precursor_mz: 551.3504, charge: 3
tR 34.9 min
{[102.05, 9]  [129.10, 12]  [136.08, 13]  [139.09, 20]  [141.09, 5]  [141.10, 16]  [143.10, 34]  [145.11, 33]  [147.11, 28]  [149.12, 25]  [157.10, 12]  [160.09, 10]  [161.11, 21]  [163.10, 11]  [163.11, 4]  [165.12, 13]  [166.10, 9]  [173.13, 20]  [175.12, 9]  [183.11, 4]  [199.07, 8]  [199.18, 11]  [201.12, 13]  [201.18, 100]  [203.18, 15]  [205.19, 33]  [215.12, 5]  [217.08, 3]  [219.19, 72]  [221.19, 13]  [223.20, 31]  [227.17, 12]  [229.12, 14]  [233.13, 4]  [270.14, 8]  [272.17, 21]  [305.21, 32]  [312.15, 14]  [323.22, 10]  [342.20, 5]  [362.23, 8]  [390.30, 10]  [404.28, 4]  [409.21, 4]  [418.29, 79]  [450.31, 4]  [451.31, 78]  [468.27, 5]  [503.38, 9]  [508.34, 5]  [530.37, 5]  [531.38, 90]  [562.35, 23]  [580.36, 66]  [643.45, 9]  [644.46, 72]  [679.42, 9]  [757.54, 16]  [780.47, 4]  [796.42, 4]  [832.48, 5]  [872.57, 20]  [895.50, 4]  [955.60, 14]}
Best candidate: [iTRAQ8plex]-LLLLDTVEK[iTRAQ8plex]
Assignment confidence: high
Other contenders: none close
Formula: C62[13C]14H134N16[15N]2O21 | Share of listed intensity explained: 42% | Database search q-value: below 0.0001 | Order not shown by the fragments: none
Identified fragments:
{[102.05, 9](immonium E)  [129.10, 12](?)  [136.08, 13](?)  [139.09, 20](?)  [141.09, 5](?)  [141.10, 16](?)  [143.10, 34](?)  [145.11, 33](?)  [147.11, 28](?)  [149.12, 25](?)  [157.10, 12](?)  [160.09, 10](?)  [161.11, 21](?)  [163.10, 11](?)  [163.11, 4](?)  [165.12, 13](?)  [166.10, 9](?)  [173.13, 20](?)  [175.12, 9](?)  [183.11, 4](?)  [199.07, 8](?)  [199.18, 11](?)  [201.12, 13](?)  [201.18, 100](?)  [203.18, 15](?)  [205.19, 33](?)  [215.12, 5](?)  [217.08, 3](?)  [219.19, 72](?)  [221.19, 13](?)  [223.20, 31](?)  [227.17, 12](?)  [229.12, 14](?)  [233.13, 4](?)  [270.14, 8](?)  [272.17, 21](?)  [305.21, 32](whole tag)  [312.15, 14](?)  [323.22, 10](?)  [342.20, 5](LLD internal)  [362.23, 8](?)  [390.30, 10](a1)  [404.28, 4](?)  [409.21, 4](?)  [418.29, 79](b1)  [450.31, 4](?)  [451.31, 78](y1)  [468.27, 5](?)  [503.38, 9](a2)  [508.34, 5](?)  [530.37, 5](?)  [531.38, 90](b2)  [562.35, 23](y2-H2O)  [580.36, 66](y2)  [643.45, 9](?)  [644.46, 72](b3)  [679.42, 9](y3)  [757.54, 16](b4)  [780.47, 4](y4)  [796.42, 4](?)  [832.48, 5](?)  [872.57, 20](b5)  [895.50, 4](y5)  [955.60, 14](b6-H2O)}

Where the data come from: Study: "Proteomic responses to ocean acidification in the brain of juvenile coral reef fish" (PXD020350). The sample analysed here came from Acanthochromis polyacanthus. Sample conditions: material: whole brain; time: juvenile, 5 weeks old; extract: protein, tryptic peptides, SCX fractionated; mixed channels: control and elevated CO2 (short-term, long-term, inter-generational) for sensitive and tolerant parental phenotypes. Protein cleavage by trypsin. Instrument: Q Exactive HF.